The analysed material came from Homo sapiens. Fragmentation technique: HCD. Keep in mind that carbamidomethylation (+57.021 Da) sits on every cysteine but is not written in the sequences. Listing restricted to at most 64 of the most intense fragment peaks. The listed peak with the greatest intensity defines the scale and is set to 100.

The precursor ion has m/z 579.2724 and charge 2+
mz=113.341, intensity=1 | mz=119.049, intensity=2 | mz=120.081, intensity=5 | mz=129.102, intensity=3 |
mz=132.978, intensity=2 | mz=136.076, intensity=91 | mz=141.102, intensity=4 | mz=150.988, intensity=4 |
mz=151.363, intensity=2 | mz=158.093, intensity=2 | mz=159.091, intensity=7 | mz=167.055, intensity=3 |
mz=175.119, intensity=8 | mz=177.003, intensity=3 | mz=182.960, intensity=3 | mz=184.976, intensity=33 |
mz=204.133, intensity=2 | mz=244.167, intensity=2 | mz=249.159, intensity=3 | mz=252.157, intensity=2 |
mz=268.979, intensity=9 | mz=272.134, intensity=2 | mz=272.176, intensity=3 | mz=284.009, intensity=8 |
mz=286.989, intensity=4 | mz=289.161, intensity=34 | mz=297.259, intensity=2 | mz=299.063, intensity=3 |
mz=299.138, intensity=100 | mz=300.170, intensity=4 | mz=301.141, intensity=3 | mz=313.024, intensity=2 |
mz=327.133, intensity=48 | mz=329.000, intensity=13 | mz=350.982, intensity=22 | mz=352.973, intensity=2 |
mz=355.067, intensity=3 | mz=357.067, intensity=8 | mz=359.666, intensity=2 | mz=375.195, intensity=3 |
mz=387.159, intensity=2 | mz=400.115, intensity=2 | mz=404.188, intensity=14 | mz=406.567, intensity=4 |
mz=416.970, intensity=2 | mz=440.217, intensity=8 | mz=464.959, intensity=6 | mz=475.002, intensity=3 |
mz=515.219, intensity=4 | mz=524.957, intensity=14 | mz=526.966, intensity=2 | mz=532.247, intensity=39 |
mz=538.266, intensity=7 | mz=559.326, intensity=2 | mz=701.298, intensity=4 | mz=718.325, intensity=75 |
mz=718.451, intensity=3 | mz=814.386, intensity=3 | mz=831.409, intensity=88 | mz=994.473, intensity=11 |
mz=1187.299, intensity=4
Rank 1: YYLWQDNR (confidence 99%)
Elemental formula: C54H72N14O15 | Theoretical neutral mass: 1156.5302 Da | Matched intensity: 73% | From protein: Polypeptide N-acetylgalactosaminyltransferase 16 (GALNT16, Q8N428) | Location: 22-29 | Precursor neutral mass: 1156.530 Da
Explained peaks:
mz=113.341, intensity=1, annotation=? | mz=119.049, intensity=2, annotation=? | mz=120.081, intensity=5, annotation=? | mz=129.102, intensity=3, annotation=? |
mz=132.978, intensity=2, annotation=? | mz=136.076, intensity=91, annotation=Imm-Y | mz=141.102, intensity=4, annotation=? | mz=150.988, intensity=4, annotation=? |
mz=151.363, intensity=2, annotation=? | mz=158.093, intensity=2, annotation=y1-NH3 | mz=159.091, intensity=7, annotation=Imm-W | mz=167.055, intensity=3, annotation=? |
mz=175.119, intensity=8, annotation=y1 | mz=177.003, intensity=3, annotation=? | mz=182.960, intensity=3, annotation=? | mz=184.976, intensity=33, annotation=? |
mz=204.133, intensity=2, annotation=? | mz=244.167, intensity=2, annotation=? | mz=249.159, intensity=3, annotation=? | mz=252.157, intensity=2, annotation=? |
mz=268.979, intensity=9, annotation=? | mz=272.134, intensity=2, annotation=y2-NH3 | mz=272.176, intensity=3, annotation=LW-CO internal | mz=284.009, intensity=8, annotation=? |
mz=286.989, intensity=4, annotation=? | mz=289.161, intensity=34, annotation=y2 | mz=297.259, intensity=2, annotation=? | mz=299.063, intensity=3, annotation=? |
mz=299.138, intensity=100, annotation=a2 | mz=300.170, intensity=4, annotation=LW internal | mz=301.141, intensity=3, annotation=? | mz=313.024, intensity=2, annotation=? |
mz=327.133, intensity=48, annotation=b2 | mz=329.000, intensity=13, annotation=? | mz=350.982, intensity=22, annotation=? | mz=352.973, intensity=2, annotation=? |
mz=355.067, intensity=3, annotation=? | mz=357.067, intensity=8, annotation=? | mz=359.666, intensity=2, annotation=y5++ | mz=375.195, intensity=3, annotation=? |
mz=387.159, intensity=2, annotation=y3-NH3 | mz=400.115, intensity=2, annotation=? | mz=404.188, intensity=14, annotation=y3 | mz=406.567, intensity=4, annotation=? |
mz=416.970, intensity=2, annotation=? | mz=440.217, intensity=8, annotation=b3 | mz=464.959, intensity=6, annotation=? | mz=475.002, intensity=3, annotation=? |
mz=515.219, intensity=4, annotation=y4-NH3 | mz=524.957, intensity=14, annotation=? | mz=526.966, intensity=2, annotation=? | mz=532.247, intensity=39, annotation=y4 |
mz=538.266, intensity=7, annotation=? | mz=559.326, intensity=2, annotation=? | mz=701.298, intensity=4, annotation=y5-NH3 | mz=718.325, intensity=75, annotation=y5 |
mz=718.451, intensity=3, annotation=? | mz=814.386, intensity=3, annotation=y6-NH3 | mz=831.409, intensity=88, annotation=y6 | mz=994.473, intensity=11, annotation=y7 |
mz=1187.299, intensity=4, annotation=?